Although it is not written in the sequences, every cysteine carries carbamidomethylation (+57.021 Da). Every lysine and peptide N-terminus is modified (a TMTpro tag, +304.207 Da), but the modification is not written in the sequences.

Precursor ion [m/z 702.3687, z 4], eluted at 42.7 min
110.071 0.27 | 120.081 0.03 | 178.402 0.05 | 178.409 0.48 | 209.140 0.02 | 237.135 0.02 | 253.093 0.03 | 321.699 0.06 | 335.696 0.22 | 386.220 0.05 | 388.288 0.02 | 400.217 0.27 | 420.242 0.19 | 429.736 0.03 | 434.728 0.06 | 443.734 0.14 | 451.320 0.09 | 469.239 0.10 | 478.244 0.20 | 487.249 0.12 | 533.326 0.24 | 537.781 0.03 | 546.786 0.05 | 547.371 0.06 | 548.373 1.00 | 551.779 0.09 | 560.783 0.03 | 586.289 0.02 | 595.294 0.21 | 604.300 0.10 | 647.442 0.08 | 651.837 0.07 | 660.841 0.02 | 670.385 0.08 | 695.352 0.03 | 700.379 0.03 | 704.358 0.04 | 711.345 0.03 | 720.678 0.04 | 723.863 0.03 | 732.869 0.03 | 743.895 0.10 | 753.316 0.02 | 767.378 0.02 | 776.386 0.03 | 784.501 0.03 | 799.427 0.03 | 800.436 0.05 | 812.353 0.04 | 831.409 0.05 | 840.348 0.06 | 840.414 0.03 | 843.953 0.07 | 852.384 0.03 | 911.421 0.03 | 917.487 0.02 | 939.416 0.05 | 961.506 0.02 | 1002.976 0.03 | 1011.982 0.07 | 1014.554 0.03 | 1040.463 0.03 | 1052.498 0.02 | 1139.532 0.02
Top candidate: DLHESSFSLSGSQIDDHVPK (confidence 99%)
Modifications: only the fixed ones | Formula: C110[13C]14H194N28[15N]4O41 | Matched intensity: 77% | Backbone bonds with an ion: 18 of 19 | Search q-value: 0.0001 | Protein: Dihydropyrimidinase-related protein 5 (DPYSL5, Q9BPU6) | Species: Homo sapiens | Neutral mass: 2805.446 Da | Order taken from the database: none
Peak identities: y1 451.320, y2 548.373, y3 647.442, y4 784.501, y6 1014.554, y10++ 700.379, y11++ 743.895, y12++ 800.436, y13++ 843.953, y14++ 917.487, b1 420.242, b2 533.326, b3 670.385, b3++ 335.696, b4 799.427, b4++ 400.217, b5++ 443.734, b6++ 487.249, b7++ 560.783, b8++ 604.300, b9++ 660.841, b10++ 704.358, b11++ 732.869, b12++ 776.386, b13++ 840.414, b16++ 1011.982, b17+++ 720.678, b5-H2O++ 434.728, b6-H2O++ 478.244, b7-H2O++ 551.779, b8-H2O++ 595.294, b9-H2O++ 651.837, b10-H2O++ 695.352, b11-H2O++ 723.863, b12-H2O++ 767.378, b13-H2O++ 831.409, b16-H2O++ 1002.976, internal-HV-CO 209.140, internal-HV 237.135, internal-DH 253.093, immonium H 110.071, immonium F 120.081

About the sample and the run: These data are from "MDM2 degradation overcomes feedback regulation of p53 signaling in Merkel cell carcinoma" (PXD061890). The biological source of the sample is Homo sapiens. Proteolysis was carried out with trypsin. For these measurements the instrument was Orbitrap Fusion Lumos and fragmentation was done by HCD.